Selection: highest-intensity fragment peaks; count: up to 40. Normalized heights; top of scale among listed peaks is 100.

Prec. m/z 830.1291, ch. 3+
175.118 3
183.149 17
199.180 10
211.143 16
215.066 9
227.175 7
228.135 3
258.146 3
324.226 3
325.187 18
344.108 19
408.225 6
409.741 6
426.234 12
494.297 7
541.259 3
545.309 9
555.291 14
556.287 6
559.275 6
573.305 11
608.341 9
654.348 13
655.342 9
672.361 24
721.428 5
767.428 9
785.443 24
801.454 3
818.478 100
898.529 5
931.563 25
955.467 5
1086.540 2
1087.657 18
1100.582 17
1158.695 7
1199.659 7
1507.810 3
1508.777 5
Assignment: LLSETQLLSDVMAGVIPLNTFVK
Certainty: firm, 99%
Monoisotopic mass: 2487.3658 Da
Error: -0.2 ppm
Share of listed intensity explained: 81%
Bonds covered: 13 of 22
Precursor neutral mass: 2487.365 Da
Fragment annotation:
- y7, 818.478
- y8, 931.563
- b6, 672.361
- b7, 785.443
- y10, 1087.657
- internal-PLN, 325.187
- internal-IP-CO, 183.149
- b10, 1100.582
- internal-IP, 211.143
- b6-H2O, 654.348
- internal-PLNT, 426.234
- internal-PLNTF, 573.305
- a2, 199.180
- y5, 608.341
- b7-H2O, 767.428
- b6-NH3, 655.342
- y4, 494.297
- y11, 1158.695
- b11, 1199.659
- b2, 227.175
- y7^2+, 409.741
- b8, 898.529
- y6, 721.428
- internal-IPL, 324.226
- internal-LN, 228.135
- y7-NH3, 801.454

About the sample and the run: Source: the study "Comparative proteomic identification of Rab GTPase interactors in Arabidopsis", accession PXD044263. Species: Arabidopsis thaliana. The sample: strain: Col-0; material: roots; treatment: naphthyl acetic acid; dose: 5 µM; time: 3 days after treatment (17 days growth); medium: 0.3x Murashige and Skoog, 1% sucrose, liquid; extract: anti-GFP co-immunoprecipitation of crosslinked microsomes. Enzyme: trypsin. Spectra were acquired on Q Exactive.